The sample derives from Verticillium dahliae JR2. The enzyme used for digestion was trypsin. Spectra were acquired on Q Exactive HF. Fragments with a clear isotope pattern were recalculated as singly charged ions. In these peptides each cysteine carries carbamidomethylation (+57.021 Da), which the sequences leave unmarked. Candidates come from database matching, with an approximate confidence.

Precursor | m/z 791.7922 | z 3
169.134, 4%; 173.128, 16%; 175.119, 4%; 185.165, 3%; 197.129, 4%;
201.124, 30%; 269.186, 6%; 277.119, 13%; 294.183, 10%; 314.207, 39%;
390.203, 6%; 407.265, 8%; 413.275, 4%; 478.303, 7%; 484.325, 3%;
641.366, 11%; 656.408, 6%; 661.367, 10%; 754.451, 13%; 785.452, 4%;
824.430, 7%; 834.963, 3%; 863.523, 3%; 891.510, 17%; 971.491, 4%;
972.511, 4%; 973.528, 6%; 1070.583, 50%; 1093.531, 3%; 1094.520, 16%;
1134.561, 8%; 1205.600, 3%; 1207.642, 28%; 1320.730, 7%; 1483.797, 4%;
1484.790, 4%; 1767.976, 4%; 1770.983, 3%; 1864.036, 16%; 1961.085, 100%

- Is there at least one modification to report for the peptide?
  The answer is no.

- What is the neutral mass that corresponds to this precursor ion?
  2372.355 Da, where the mass equals 3 times (m/z − 1.00728).

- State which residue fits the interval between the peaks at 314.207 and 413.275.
  Here the gap is 99.068, a match for valine (V) with its residue mass of 99.068.

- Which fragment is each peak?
  169.13 -> VP-CO internal, 173.13 -> a2, 175.12 -> y1, 197.13 -> VP internal, 201.12 -> b2, 294.18 -> VPP internal, 314.21 -> b3, 407.27 -> IVPP internal, 413.28 -> b4, 478.30 -> PPVLA internal, 484.33 -> y4, 641.37 -> PPVLAY internal, 656.41 -> y6, 785.45 -> y7, 973.53 -> y9, 1070.58 -> y10, 1207.64 -> y11, 1320.73 -> y12, 1483.80 -> y13, 1484.79 -> y13 isotope, 1864.04 -> y17, 1961.09 -> y18

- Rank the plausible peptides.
  SLIVPPVLAYIHPSTETAPLVR
How sure: high, 99%
Not ruled out: none

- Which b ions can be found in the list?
  b2, b3 and b4.